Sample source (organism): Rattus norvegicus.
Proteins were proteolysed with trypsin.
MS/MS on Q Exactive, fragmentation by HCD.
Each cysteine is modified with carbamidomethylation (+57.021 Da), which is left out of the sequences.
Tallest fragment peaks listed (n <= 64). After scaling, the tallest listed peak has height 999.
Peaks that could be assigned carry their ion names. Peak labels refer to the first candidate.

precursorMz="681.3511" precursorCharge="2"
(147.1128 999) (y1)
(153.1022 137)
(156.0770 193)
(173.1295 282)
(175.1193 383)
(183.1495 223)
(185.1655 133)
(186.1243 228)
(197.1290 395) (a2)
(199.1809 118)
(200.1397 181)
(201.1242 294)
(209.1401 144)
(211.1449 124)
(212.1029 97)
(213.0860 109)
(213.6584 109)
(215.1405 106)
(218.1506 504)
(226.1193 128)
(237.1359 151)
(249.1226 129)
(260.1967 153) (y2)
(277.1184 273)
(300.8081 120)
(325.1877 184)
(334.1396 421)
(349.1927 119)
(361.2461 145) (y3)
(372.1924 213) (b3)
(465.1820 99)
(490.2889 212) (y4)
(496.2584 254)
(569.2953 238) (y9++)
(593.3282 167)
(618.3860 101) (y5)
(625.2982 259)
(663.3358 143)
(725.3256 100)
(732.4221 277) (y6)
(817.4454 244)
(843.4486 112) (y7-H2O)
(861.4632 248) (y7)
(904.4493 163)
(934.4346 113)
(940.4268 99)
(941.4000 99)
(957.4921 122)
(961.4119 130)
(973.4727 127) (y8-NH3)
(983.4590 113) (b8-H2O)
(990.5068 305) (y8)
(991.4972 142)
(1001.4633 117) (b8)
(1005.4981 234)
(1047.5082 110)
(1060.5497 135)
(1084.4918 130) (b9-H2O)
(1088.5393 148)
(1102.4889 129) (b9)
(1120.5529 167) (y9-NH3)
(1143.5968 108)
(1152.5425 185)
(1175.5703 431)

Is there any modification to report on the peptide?
Yes, the peptide carries cyclisation to pyroglutamate on the N-terminus.

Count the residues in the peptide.
11 amino acid residues.

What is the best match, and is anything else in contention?
[-17.0265]-QIFEENKETLK
Est. probability: 0.99
Another precursor seems to contribute: LPM[+15.9949]GMTAENLAAK [z=2] - b2 at 211.1449 | y2 at 218.1506 | y8 at 817.4454 | b9 at 961.4119 | y10 at 1005.4981 | y11 at 1152.5425